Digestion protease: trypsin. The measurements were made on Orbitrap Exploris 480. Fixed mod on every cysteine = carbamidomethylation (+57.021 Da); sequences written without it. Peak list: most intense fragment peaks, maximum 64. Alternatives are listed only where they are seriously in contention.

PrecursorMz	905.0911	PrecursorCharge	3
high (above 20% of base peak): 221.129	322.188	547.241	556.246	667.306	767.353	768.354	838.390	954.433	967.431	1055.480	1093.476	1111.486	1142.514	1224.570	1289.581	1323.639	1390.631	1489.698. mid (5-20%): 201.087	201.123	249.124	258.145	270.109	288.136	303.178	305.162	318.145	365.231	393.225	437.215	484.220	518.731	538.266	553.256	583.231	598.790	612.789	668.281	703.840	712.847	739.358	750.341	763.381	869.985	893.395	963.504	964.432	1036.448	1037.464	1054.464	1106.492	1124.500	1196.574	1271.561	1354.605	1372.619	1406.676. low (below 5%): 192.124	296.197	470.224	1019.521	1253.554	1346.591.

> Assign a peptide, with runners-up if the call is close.
ALAHCDVAESGLVTFSTWTETDFR
Conf.: very strong
Also possible: -

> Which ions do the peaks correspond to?
AE internal = 201.09; VT internal = 201.12; TF-CO internal = 221.13; TF internal = 249.12; SGL internal = 258.15; TW internal = 288.14; y2-NH3 = 305.16; y2 = 322.19; a4 = 365.23; b4 = 393.23; y3 = 437.22; b9^2 = 484.22; b10-H2O^2 = 518.73; y4 = 538.27; b11-H2O^2 = 547.24; b5 = 553.26; b11^2 = 556.25; b12^2 = 612.79; y5 = 667.31; b6 = 668.28; b14-H2O^2 = 703.84; b14^2 = 712.85; a7 = 739.36; y6-H2O = 750.34; b7 = 767.35; y6 = 768.35; b8 = 838.39; y7 = 954.43; b9 = 967.43; b10-H2O = 1036.45; y8-H2O = 1037.46; b10 = 1054.46; y8 = 1055.48; b11-H2O = 1093.48; b11 = 1111.49; y9-H2O = 1124.50; y9 = 1142.51; a12 = 1196.57; b12 = 1224.57; y10-H2O = 1271.56; y10 = 1289.58; b13 = 1323.64; y11-H2O = 1372.62; y11 = 1390.63; b14-H2O = 1406.68; y12 = 1489.70

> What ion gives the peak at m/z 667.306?
For m/z 667.306, the assignment is y5: the last 5 residues (ETDFR), charge 1+.

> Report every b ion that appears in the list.
b4, b5, b6, b7, b8, b9, b10, b11, b12, b13 and b14.

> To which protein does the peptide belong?
Cytochrome b6-f complex iron-sulfur subunit, chloroplastic (petC, P49728), residues 175 to 198.

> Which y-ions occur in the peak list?
y2, y3, y4, y5, y6, y7, y8, y9, y10, y11 and y12.